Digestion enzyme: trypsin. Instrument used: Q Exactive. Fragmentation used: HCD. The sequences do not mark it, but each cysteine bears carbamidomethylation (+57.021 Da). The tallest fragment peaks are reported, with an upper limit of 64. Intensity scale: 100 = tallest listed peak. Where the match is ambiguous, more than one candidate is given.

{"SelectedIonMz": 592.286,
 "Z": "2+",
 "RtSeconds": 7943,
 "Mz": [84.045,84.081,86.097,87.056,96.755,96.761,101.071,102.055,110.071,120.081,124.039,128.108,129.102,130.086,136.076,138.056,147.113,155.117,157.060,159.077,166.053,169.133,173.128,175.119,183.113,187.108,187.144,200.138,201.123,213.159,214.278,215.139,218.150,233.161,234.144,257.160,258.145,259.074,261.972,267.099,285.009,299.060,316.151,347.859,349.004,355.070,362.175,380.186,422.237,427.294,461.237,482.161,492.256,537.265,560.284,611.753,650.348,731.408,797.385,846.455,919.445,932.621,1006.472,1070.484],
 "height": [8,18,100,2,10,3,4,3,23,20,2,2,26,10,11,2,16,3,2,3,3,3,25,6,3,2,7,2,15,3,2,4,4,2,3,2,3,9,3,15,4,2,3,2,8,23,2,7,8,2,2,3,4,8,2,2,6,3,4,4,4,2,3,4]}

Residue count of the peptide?
10 residues.

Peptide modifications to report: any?
Yes, the peptide has oxidation on M5.

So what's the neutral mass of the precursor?
Take the m/z, subtract 1.00728, multiply what remains by 2, and you get 1182.557 Da.

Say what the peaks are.
147.113 y1; 422.237 y3; 537.265 y4; 650.348 y5; 797.385 y6; 1070.484 y9; 201.123 b2; 316.151 b3; 129.102 y1-H2O; 130.086 y1-NH3; 257.160 y2-H2O; 258.145 y2-NH3; 919.445 y8-CH4SO; 183.113 b2-H2O; 173.128 a2; 560.284 precursor-CH4SO++; 84.045 Imm-Q-NH3; 84.081 Imm-K-NH3; 86.097 Imm-L/I; 101.071 Imm-Q; 120.081 Imm-F

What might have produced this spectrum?
LSDAM(ox)LDFQK - 99%

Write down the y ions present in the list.
y1, y3, y4, y5, y6 and y9.

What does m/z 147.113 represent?
The identity of the m/z 147.113 peak is y1: the last residue (K), charge 1+.

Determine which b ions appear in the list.
b2 and b3.

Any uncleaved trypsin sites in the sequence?
Missed cleavages: none.